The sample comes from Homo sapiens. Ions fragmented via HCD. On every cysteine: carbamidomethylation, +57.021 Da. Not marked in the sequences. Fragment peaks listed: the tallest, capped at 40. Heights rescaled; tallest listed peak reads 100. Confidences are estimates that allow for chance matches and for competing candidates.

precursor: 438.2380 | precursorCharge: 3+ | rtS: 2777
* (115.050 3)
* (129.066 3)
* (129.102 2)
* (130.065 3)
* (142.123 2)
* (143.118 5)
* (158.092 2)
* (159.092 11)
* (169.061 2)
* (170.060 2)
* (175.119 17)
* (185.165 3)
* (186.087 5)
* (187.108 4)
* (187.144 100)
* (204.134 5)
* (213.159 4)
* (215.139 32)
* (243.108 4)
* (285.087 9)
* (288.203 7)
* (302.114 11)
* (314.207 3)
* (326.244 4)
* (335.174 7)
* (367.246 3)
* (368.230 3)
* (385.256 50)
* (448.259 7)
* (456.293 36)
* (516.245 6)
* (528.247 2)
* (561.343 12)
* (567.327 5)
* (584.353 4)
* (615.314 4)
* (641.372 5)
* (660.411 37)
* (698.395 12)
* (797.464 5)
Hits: {"TLWDVGGQAPLR": "99%"}
Modifications: none
Chemical formula: C59H93N17O17
Explained intensity: 74%
Organism: Homo sapiens
Identified fragments: 115.05 -> int GG, 158.09 -> y1-NH3, 159.09 -> Imm-W, 175.12 -> y1, 186.09 -> int GQ, 187.14 -> a2, 215.14 -> b2, 243.11 -> int GGQ, 288.20 -> y2, 302.11 -> int WD, 367.25 -> y3-H2O, 368.23 -> y3-NH3, 385.26 -> y3, 456.29 -> y4, 516.25 -> b4, 567.33 -> y5-NH3, 584.35 -> y5, 615.31 -> b5, 641.37 -> y6, 698.40 -> y7, 797.46 -> y8